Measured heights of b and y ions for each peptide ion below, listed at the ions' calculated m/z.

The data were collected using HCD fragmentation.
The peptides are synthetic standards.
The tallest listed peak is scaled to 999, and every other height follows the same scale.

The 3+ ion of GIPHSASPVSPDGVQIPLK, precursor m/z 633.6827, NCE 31
147.113 [170] y1
171.113 [50] b2
260.197 [70] y2
268.166 [30] b3
357.250 [699] y3
374.193 [280] b8^2
405.224 [60] b4
423.727 [50] b9^2
467.243 [40] b10^2
470.334 [130] y4
483.785 [999] y9^2
492.257 [60] b5
527.301 [260] y10^2
563.294 [80] b6
598.392 [160] y5
625.361 [30] y12^2
650.326 [360] b7
651.328 [160] b14^2
697.461 [40] y6
715.357 [10] b15^2
747.378 [50] b8
754.482 [330] y7
846.447 [280] b9
869.509 [370] y8
933.479 [240] b10
966.562 [470] y9
1053.594 [190] y10

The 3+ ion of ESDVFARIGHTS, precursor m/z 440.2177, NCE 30
106.050 [30] y1
207.098 [250] y2
217.082 [20] b2
335.685 [30] y6^2
344.156 [30] y3
371.204 [270] y7^2
401.178 [20] y4
444.738 [999] y8^2
494.272 [220] y9^2
514.262 [30] y5
551.786 [160] y10^2
595.302 [50] y11^2
670.363 [30] y6
741.400 [110] y7
888.469 [120] y8

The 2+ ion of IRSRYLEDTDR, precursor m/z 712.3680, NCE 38
175.119 [999] y1
270.192 [50] b2
290.146 [30] y2
357.224 [20] b3
391.194 [480] y3
459.761 [20] b7^2
506.221 [90] y4
513.326 [20] b4
517.275 [140] b8^2
567.799 [10] b9^2
577.775 [30] y9^2
625.312 [190] b10^2
635.263 [30] y5
748.347 [40] y6
911.411 [90] y7
918.516 [50] b7
1033.542 [100] b8
1134.590 [20] b9
1249.617 [110] b10

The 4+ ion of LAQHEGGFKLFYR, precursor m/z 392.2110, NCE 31
175.119 [220] y1
185.128 [50] b2
243.129 [10] y3^2
299.671 [30] y4^2
338.182 [220] y2
363.719 [60] y5^2
418.552 [160] y10^3
437.253 [30] y6^2
465.763 [20] y7^2
484.751 [20] b9^2
484.918 [120] y12^3
485.251 [999] y3
494.274 [150] y8^2
558.795 [180] y9^2
598.335 [799] y4
627.325 [480] y10^2
726.430 [120] y5
873.498 [20] y6
930.520 [20] y7
987.541 [160] y8
1116.584 [80] y9